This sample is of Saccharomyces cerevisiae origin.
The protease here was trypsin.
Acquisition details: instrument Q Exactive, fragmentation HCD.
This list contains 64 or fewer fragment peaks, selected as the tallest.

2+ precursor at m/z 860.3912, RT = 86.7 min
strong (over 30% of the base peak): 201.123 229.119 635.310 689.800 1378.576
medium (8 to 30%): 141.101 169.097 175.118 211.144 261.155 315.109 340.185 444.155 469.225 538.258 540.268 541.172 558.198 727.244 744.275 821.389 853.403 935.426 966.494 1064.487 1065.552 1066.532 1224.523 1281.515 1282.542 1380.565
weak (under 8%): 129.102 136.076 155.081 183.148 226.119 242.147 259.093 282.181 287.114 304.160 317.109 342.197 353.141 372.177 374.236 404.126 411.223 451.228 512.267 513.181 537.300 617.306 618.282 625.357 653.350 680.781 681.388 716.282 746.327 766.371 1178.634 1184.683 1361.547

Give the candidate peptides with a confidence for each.
DIIPGC(cam)ENWPSFER
Chance of being right: 99%
Competing matches: none in contention

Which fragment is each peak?
y11 (1378.576); y5 (635.310); y11++ (689.800); a2 (201.123); b2 (229.119); y10 (1281.515); y6 (821.389); y7 (935.426); y8 (1064.487); internal PGC(cam)E (444.155); internal PGC(cam) (315.109); y1 (175.118); internal PGC(cam)ENW (744.275); y9 (1224.523); y4 (538.258); internal PGC(cam)EN (558.198); internal IP (211.144); y5-NH3 (618.282); y12++ (746.327); internal IP-CO (183.148); y5-H2O (617.306); b3 (342.197); internal PG (155.081); y2 (304.160); y3 (451.228); y11-NH3 (1361.547); y11-H2O++ (680.781)